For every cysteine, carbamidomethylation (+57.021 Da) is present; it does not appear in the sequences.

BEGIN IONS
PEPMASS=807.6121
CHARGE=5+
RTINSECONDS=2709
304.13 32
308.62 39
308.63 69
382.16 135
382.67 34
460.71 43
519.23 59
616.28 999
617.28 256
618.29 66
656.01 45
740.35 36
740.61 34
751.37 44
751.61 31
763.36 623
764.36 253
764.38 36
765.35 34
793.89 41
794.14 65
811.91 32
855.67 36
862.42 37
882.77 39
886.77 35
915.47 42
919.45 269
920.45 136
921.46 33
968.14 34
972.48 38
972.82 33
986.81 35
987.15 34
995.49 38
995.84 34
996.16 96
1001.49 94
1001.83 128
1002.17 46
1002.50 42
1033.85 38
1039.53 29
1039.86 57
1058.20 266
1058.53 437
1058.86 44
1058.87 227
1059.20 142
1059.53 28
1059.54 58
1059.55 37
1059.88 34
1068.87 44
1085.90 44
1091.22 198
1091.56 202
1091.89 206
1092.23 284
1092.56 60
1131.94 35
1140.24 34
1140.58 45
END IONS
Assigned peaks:
382.16: y6++
519.23: y4
616.28: y5
763.36: y6
764.36: y6 iso1
862.42: y7
919.45: y8
920.45: y8 iso1
1001.83: b26+++
1058.53: b28+++
1091.56: b29+++
Candidates, best first: {"ITPADHTRNFVTIRWKTDLSYQVGDSLGVFPENTR": "90%"}
Mods: none; Calculated monoisotopic mass: 4033.0446 Da; Bonds covered: 6 of 34; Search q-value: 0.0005; Protein match: Pyruvate dehydrogenase [NADP(+)], mitochondrial (PNO, Q94IN5); Location: 1438-1472; Measured neutral mass: 4033.024 Da; Order not fixed by the main ion series: I1-S26, E32-R35

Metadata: Sample source (organism): Euglena gracilis. Conditions of this sample: strain: NIES-48; material: cells; treatment: anaerobic (sealed, dark, no shaking, 2 days); medium: nitrogen-free modified Cramer-Myers medium pH 3.5; extract: K-epsilon-GG ubiquitin remnant peptide enrichment; method: timsTOF HT, 60 min gradient, DDA. The proteins had been digested by trypsin. Low-resolution MS/MS; allow 0.5 m/z on fragment masses.